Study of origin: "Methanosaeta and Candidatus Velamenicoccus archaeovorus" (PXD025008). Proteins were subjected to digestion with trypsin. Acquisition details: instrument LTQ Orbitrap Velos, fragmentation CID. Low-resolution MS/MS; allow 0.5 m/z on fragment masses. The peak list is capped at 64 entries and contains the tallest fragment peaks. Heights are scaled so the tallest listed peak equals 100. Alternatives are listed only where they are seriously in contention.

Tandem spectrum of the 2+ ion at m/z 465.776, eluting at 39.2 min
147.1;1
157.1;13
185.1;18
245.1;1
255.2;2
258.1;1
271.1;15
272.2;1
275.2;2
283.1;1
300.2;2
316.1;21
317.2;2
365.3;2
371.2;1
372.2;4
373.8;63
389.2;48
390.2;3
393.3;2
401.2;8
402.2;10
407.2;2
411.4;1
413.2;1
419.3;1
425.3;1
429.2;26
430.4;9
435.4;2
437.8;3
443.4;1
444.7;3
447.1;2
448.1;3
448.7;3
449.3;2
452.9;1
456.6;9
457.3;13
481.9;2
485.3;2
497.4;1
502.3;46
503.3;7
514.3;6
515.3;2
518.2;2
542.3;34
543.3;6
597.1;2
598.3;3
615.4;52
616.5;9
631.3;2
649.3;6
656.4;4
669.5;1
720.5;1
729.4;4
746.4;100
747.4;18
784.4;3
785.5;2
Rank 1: ALMLLNQK
Match probability: 99%
PTMs: none
Molecular formula: C41H75N11O11S
Monoisotopic mass: 929.5368 Da
Explained intensity: 82%
Bond coverage: 6 of 7
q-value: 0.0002
Observed mass: 929.537 Da
Matched peaks:
  275.2 y2 +QK
  389.2 y3 +N
  502.3 y4 +L
  615.4 y5 +L
  746.4 y6 +M
  373.8 y6^2
  185.1 b2 +AL
  316.1 b3 +M
  429.2 b4 +L
  542.3 b5 +L
  656.4 b6 +N
  784.4 b7 +Q
  372.2 y3-17
  598.3 y5-17
  729.4 y6-17
  157.1 a2
  401.2 a4
  514.3 a5
  456.6 parent-18^2
  390.2 y3 isotope
  503.3 y4 isotope
  543.3 b5 isotope
  616.5 y5 isotope
  747.4 y6 isotope
  785.5 b7 isotope